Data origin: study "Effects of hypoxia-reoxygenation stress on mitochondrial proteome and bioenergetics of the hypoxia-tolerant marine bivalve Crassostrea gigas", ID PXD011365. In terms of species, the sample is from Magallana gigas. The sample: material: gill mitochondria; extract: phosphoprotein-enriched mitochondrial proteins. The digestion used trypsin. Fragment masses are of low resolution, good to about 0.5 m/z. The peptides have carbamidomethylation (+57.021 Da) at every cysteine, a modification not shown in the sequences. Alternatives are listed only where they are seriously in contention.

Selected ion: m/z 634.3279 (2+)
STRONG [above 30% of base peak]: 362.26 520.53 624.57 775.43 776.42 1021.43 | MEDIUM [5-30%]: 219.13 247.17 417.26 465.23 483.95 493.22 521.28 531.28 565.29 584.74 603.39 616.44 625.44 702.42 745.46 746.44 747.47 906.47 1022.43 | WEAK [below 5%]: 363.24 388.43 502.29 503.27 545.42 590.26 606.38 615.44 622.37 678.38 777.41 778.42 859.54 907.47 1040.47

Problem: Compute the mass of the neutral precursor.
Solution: It is 1266.641 Da, since (m/z − 1.00728) × 2 gives that value.

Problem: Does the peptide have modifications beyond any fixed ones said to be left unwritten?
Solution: No, none.

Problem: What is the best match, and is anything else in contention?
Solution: VFDMPFGSVLR (confidence 0.99)

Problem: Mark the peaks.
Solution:
- y7, 775.43
- b3, 362.26
- y9, 1021.43
- y7 13C, 776.42
- b4, 493.22
- y9 13C, 1022.43
- y8, 906.47
- a4, 465.23
- b2, 247.17
- a2, 219.13
- y10^2, 584.74
- y5, 531.28
- y6, 678.38
- b3 13C, 363.24
- y8 13C, 907.47
- b5, 590.26
- y7^2, 388.43

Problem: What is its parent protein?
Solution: protein-tyrosine-phosphatase (A0A8W8NZ04), residues 75 to 85.

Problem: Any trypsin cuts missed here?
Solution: Missed cleavages: none.

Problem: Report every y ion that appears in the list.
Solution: y5, y6, y7, y8, y9 and y10.

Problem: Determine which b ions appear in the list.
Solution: b2, b3, b4 and b5.